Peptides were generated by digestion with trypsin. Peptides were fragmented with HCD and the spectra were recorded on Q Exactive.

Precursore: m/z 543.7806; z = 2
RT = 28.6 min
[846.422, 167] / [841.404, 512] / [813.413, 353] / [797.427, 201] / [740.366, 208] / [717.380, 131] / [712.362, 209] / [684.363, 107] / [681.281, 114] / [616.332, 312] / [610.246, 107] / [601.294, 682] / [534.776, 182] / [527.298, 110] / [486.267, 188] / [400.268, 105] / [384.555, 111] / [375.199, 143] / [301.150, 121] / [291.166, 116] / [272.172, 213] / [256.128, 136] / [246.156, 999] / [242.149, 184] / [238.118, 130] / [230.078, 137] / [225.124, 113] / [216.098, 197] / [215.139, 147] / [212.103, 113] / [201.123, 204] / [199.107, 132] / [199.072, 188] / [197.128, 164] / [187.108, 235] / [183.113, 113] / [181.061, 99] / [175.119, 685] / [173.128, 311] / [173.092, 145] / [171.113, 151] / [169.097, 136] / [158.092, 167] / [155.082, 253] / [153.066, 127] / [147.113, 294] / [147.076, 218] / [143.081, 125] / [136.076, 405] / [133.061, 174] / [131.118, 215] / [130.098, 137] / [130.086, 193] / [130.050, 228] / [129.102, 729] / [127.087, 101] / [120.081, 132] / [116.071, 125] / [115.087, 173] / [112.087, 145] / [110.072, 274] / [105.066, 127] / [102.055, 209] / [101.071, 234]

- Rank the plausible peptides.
  [Acetyl]-SSLRPEEAR
Match confidence: very strong

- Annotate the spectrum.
  y1 175.119
y2 246.156
y3 375.199
y5 601.294
y5²⁺ 301.150
b1 130.050
b4 486.267
b6 712.362
b7 841.404
y1-NH3 158.092
y6-NH3 740.366
b2-H2O 199.072
a1 102.055
a6 684.363
a7 813.413
parent-H2O²⁺ 534.776
imm R-NH3 112.087

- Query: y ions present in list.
  y1, y2, y3 and y5.

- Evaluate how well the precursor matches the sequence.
  We calculate m/z 543.7805, so the error is +0.1 ppm.

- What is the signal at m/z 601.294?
  mz=601.294; ion=y5; description=the last 5 residues (PEEAR), charge 1+